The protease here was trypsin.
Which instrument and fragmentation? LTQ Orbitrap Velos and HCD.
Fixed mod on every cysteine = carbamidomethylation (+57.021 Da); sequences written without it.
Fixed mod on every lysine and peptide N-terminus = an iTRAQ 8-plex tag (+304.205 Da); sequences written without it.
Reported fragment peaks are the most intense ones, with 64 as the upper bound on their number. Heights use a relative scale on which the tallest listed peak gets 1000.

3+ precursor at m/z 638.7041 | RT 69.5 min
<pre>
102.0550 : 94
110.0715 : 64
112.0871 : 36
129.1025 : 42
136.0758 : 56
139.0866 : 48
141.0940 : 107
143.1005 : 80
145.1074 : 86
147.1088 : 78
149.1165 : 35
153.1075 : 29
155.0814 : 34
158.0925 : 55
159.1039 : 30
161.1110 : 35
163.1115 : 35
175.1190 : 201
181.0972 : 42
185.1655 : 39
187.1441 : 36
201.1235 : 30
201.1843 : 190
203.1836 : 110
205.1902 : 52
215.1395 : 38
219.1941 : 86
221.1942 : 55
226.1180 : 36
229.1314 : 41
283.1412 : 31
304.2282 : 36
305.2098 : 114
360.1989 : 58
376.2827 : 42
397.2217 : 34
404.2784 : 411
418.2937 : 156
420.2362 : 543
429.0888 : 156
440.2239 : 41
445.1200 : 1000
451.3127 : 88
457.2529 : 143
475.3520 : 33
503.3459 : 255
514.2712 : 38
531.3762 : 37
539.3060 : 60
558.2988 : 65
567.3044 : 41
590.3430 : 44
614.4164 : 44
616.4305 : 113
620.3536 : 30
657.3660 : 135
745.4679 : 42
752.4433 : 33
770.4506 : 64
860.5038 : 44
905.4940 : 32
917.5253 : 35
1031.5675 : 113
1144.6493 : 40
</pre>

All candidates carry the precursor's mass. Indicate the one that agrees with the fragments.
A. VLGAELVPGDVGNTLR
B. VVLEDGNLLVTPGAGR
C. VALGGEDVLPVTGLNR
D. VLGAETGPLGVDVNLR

VVLEDGNLLVTPGAGR, option B. Matching b and y ions: 3 for A, 15 for B, 2 for C and 2 for D.

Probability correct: 0.99
Interpreted peaks:
- imm(E), 102.0550
- imm(R-17), 112.0871
- y1-17, 158.0925
- y1, 175.1190
- internal PGA, 226.1180
- y5^2+, 229.1314
- internal PGAG, 283.1412
- cleaved tag, 305.2098
- y4, 360.1989
- a1, 376.2827
- b1, 404.2784
- y5-17, 440.2239
- y5, 457.2529
- a2, 475.3520
- b2, 503.3459
- y6, 558.2988
- b3, 616.4305
- y7, 657.3660
- b4, 745.4679
- y8-18, 752.4433
- y8, 770.4506
- b5, 860.5038
- b6, 917.5253
- b7, 1031.5675
- b8, 1144.6493